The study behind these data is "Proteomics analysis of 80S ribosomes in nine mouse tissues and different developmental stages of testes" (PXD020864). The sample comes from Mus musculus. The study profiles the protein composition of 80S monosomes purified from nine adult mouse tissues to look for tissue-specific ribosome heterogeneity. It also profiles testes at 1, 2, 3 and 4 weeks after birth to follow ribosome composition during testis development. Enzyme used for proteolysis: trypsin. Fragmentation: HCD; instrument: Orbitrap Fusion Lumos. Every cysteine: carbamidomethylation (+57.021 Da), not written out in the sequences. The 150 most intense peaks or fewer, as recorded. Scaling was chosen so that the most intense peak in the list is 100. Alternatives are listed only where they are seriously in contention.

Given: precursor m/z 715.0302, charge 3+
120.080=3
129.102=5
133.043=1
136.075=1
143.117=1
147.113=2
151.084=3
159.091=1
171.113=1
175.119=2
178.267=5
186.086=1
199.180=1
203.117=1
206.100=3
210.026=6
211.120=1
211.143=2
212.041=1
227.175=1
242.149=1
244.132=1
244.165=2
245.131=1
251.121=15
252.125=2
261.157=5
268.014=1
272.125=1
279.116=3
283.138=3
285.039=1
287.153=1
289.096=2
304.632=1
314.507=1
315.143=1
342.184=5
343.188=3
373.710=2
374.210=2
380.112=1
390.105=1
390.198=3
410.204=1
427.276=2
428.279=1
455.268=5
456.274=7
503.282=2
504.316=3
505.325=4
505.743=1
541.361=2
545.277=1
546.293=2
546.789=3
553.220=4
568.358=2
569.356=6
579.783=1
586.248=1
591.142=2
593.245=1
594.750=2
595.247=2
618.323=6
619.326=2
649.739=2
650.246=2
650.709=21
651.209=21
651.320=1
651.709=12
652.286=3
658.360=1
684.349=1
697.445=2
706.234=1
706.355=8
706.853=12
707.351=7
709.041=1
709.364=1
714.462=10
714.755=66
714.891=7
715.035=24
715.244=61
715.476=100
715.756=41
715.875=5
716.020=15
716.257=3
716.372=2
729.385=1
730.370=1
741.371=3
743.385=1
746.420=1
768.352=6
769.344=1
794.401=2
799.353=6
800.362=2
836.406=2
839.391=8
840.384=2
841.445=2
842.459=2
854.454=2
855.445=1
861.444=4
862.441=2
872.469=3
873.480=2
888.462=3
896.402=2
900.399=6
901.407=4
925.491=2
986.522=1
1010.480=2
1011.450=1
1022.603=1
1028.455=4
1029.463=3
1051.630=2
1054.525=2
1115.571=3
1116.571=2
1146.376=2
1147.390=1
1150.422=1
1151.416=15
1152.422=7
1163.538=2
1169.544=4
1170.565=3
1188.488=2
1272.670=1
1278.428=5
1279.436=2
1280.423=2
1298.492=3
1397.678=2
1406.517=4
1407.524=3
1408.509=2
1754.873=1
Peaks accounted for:
* 120.080 = F immonium
* 175.119 = y1
* 211.120 = b2-NH3
* 373.710 = y7²⁺
* 374.210 = y7²⁺ iso1
* 545.277 = y10²⁺
* 618.323 = y6
* 619.326 = y6 iso1
* 684.349 = b6
* 709.041 = p-H2O³⁺
* 709.364 = p-NH3³⁺
* 715.035 = p³⁺
* 729.385 = y7-NH3
* 730.370 = y14²⁺
* 741.371 = b7
* 746.420 = y7
* 836.406 = y16²⁺
* 854.454 = b8
* 861.444 = y8
* 862.441 = y8 iso1
* 925.491 = b9
* 1054.525 = b10
* 1169.544 = b11
* 1397.678 = b13
Top hit: ARPFPDGLAEDIDKGEVSAR
Confidence: 90%
PTMs: none
Formula: C92H147N27O32
Calculated mass: 2142.0705 Da
Precursor error: -0.8 ppm
Intensity explained: 10%
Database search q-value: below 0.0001
Protein: Elongation factor 2 (Eef2, P58252)
Protein's organism: Mus musculus
Observed mass: 2142.069 Da
Order taken from the database: A1-F4, P5-D6, G15-A19